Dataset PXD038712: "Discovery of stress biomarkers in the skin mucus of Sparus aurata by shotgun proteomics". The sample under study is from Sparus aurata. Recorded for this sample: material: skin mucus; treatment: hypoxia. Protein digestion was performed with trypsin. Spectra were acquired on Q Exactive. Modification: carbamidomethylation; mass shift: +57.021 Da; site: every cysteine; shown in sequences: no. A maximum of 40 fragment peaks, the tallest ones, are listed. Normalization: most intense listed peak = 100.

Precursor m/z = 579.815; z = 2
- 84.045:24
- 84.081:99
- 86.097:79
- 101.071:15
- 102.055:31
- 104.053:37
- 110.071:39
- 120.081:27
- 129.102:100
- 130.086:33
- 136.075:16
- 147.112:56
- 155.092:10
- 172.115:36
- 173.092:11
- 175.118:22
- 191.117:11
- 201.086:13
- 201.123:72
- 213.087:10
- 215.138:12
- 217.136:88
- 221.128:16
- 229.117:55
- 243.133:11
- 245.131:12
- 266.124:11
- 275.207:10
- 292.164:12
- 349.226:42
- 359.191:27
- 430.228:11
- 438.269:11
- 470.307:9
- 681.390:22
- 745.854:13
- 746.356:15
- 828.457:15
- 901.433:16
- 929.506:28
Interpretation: VETFSGVYKK isolated at M+1
Certainty: highly likely, 90%
Mods: none
Elemental formula: C54H84N12O16
Matched intensity: 51%
Backbone bonds with an ion: 6 of 9
Annotation:
E-H2O immonium	84.045
K-NH3 immonium	84.081
E immonium	102.055
F immonium	120.081
y1-H2O	129.102
y1-NH3	130.086
Y immonium	136.075
y1	147.112
a2	201.123
b2	229.117
y2	275.207
y3	438.269
y6	681.390
y7	828.457
y8	929.506